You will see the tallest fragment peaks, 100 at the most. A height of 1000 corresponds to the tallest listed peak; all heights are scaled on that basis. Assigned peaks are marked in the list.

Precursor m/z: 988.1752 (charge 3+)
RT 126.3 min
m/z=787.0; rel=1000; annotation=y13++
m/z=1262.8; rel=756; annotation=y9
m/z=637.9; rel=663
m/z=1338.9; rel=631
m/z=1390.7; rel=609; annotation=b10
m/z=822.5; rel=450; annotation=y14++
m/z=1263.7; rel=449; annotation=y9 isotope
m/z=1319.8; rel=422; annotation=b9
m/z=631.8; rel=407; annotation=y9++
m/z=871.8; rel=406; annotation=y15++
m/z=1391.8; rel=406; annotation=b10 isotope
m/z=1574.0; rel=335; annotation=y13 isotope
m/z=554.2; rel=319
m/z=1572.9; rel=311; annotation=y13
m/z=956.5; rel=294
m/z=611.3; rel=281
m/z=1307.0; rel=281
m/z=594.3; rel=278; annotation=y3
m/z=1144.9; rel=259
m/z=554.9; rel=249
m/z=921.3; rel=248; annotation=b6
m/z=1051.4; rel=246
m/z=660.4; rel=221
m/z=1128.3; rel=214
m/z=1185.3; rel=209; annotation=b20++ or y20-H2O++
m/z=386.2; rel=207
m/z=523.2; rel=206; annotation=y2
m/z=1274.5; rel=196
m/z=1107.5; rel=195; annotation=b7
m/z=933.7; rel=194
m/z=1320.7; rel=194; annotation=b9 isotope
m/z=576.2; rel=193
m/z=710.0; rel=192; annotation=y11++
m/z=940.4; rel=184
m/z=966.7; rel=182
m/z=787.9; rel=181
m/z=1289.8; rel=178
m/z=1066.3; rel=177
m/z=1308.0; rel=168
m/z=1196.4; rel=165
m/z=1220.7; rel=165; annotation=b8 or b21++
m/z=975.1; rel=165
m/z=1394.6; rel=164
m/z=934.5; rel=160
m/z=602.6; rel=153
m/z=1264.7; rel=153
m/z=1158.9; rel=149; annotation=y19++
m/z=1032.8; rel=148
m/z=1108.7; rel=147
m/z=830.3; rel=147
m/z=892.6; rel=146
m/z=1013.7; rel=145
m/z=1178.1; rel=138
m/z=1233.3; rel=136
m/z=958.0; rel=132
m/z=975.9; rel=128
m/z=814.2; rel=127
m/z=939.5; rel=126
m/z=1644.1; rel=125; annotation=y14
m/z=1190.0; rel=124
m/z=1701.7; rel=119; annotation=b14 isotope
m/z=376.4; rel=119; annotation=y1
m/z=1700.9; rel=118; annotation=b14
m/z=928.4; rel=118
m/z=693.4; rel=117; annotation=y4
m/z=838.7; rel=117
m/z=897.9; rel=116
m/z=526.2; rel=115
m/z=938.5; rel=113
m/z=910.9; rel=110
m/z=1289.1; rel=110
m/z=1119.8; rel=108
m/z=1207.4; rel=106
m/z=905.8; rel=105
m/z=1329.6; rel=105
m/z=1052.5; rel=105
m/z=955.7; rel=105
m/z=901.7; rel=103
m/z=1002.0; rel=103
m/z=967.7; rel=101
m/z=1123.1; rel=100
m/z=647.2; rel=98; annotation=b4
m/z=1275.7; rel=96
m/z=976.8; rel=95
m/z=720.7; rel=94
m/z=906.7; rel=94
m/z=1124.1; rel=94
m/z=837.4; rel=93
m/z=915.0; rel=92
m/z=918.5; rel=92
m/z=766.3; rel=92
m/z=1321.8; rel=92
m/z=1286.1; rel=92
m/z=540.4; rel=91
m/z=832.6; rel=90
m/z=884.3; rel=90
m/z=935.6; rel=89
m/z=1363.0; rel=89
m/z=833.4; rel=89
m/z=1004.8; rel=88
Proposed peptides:
1) (+229.16)-NTMAC(+57.02)NWLVAPGGVPDGYHVAFK(+229.16) (prob. 0.99)
Mods: a TMT 6/10/11-plex tag on the N-terminus, carbamidomethylation on C5 and a TMT 6/10/11-plex tag on K23
Formula: C129[13C]8H206N32[15N]2O35S2
Monoisotopic mass: 2961.5035 Da
Mass error: +0.1 ppm
Intensity explained: 41%
Backbone bonds with an ion: 12 of 22
Protein: CUB domain-containing protein (PAPYR_2876, A0ABQ8UPA6)
Taxon: Paratrimastix pyriformis
Measured neutral mass: 2961.504 Da
Stretches of unproven order: N1-A4, C5-N6, P11-G12, G13-V14, P15-H19

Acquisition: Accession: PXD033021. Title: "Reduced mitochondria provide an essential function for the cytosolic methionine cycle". The sample comes from Paratrimastix pyriformis. Sample conditions: material: cells; tmt channels: differential centrifugation subcellular fractions (LOPIT). Cleaved with trypsin. Mass spectrometer Orbitrap Fusion, fragmentation CID. Fragment tolerance: 0.5 m/z.